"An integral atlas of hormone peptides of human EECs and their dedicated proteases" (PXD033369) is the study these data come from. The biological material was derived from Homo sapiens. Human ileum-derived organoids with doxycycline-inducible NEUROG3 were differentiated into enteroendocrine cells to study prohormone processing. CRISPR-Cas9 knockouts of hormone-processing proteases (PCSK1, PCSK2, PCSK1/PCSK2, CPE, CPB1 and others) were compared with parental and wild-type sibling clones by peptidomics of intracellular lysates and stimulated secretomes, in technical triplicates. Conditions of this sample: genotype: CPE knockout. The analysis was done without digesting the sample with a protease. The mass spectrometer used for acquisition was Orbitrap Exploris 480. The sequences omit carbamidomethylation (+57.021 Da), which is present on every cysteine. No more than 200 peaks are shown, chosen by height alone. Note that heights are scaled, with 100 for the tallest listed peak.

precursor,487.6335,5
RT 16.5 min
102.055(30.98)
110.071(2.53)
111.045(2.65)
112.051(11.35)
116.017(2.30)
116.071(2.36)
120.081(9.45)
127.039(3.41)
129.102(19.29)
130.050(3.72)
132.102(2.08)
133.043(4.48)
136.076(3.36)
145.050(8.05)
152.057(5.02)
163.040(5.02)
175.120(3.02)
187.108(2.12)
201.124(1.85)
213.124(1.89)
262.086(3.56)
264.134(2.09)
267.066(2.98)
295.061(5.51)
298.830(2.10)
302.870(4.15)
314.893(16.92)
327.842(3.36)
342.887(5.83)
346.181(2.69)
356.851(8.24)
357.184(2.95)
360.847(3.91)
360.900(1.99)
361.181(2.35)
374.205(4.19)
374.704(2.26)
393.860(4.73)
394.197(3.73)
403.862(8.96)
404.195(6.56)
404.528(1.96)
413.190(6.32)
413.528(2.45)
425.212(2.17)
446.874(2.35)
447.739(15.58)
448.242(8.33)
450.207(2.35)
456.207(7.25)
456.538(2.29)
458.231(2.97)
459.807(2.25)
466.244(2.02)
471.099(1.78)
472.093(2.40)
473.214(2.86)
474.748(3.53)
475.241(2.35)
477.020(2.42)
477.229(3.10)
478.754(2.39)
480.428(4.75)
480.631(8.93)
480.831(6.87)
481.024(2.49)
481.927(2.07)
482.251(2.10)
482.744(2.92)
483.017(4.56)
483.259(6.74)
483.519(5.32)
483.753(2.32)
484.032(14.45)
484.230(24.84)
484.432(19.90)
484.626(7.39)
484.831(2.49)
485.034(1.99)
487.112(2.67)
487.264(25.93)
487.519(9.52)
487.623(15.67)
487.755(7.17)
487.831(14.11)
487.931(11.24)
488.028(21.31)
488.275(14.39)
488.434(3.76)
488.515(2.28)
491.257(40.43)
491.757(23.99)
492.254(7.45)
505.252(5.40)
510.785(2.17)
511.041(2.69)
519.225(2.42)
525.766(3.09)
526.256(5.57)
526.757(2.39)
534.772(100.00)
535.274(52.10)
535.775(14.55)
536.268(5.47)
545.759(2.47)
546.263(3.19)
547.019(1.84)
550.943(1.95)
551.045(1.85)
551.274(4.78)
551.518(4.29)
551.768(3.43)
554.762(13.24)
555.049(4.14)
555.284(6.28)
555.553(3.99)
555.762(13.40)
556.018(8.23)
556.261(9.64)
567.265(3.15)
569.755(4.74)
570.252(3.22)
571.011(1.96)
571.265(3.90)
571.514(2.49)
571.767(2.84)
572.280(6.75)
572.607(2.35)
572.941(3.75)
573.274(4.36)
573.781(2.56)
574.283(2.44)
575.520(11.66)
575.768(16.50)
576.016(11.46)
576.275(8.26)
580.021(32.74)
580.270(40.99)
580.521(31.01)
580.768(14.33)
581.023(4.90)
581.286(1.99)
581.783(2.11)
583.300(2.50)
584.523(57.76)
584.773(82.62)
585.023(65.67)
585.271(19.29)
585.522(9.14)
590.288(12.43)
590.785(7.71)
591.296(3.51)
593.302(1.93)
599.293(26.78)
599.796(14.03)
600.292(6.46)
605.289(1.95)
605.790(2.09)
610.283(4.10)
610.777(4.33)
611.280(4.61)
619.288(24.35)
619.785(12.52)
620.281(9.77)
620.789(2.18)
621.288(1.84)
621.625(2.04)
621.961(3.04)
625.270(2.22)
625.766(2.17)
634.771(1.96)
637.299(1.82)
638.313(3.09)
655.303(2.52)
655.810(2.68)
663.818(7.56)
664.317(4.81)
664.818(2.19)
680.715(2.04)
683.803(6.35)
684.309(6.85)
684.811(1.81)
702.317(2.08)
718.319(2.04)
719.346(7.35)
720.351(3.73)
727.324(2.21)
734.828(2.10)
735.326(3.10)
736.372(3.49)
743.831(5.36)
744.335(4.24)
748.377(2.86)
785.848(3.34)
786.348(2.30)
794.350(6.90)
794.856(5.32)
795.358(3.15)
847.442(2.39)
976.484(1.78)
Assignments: 102.055 = E immonium; 120.081 = F immonium; 133.043 = C(cam) immonium; 175.120 = y1; 187.108 = a2; 298.830 = y6 3+; 327.842 = y7 3+; 356.851 = y8 3+; 357.184 = y8 3+ M+1; 374.205 = y5 2+; 374.704 = y5 2+ M+1; 413.190 = b10 3+; 413.528 = b10 3+ M+1; 447.739 = y6 2+; 448.242 = y6 2+ M+1; 456.207 = b11 3+; 456.538 = b11 3+ M+1; 458.231 = b4; 474.748 = b8 2+; 482.251 = y7-H2O 2+; 482.744 = y7-NH3 2+; 484.032 = parent-H2O 5+; 484.230 = parent-NH3 5+; 484.432 = parent-NH3 5+ M+1; 491.257 = y7 2+; 491.757 = y7 2+ M+1; 492.254 = y7 2+ M+2; 505.252 = internal RSNF; 519.225 = internal KTCE; 525.766 = y8-H2O 2+; 526.256 = y8-NH3 2+; 526.757 = y8-NH3 2+ M+1; 534.772 = y8 2+; 535.274 = y8 2+ M+1; 535.775 = y8 2+ M+2; 545.759 = b9-H2O 2+; 546.263 = b9-H2O 2+ M+1; 554.762 = b9 2+; 572.280 = b5; 572.607 = y13 3+; 572.941 = y13 3+ M+1; 573.274 = y13 3+ M+2; 590.288 = y9-H2O 2+; 590.785 = y9-H2O 2+ M+1; 599.293 = y9 2+; 599.796 = y9 2+ M+1; 610.283 = b10-H2O 2+; 610.777 = b10-NH3 2+; 611.280 = b10-NH3 2+ M+1; 619.288 = b10 2+; 619.785 = b10 2+ M+1; 620.281 = b10 2+ M+2; 655.303 = y10-NH3 2+; 655.810 = y10-NH3 2+ M+1; 663.818 = y10 2+; 664.317 = y10 2+ M+1; 664.818 = y10 2+ M+2; 683.803 = b11 2+; 684.309 = b11 2+ M+1; 684.811 = b11 2+ M+2; 702.317 = b6-NH3; 718.319 = b12-H2O 2+; 719.346 = b6; 720.351 = b6 M+1; 727.324 = b12 2+; 734.828 = y11-H2O 2+; 735.326 = y11-NH3 2+; 743.831 = y11 2+; 744.335 = y11 2+ M+1; 785.848 = y12-NH3 2+; 786.348 = y12-NH3 2+ M+1; 794.350 = y12 2+; 794.856 = y12 2+ M+1; 795.358 = y12 2+ M+2; 847.442 = b7
Possible sequences:
* VDRSNFKTCEESSFCKRQR	confident
Modified residues: only the fixed ones | Formula: C99H160N34O34S2 | Mass error: +1.4 ppm | Bonds covered: 12 of 18 | Precursor neutral mass: 2433.131 Da | Order not fixed by the main ion series: V1-S4, C15-Q18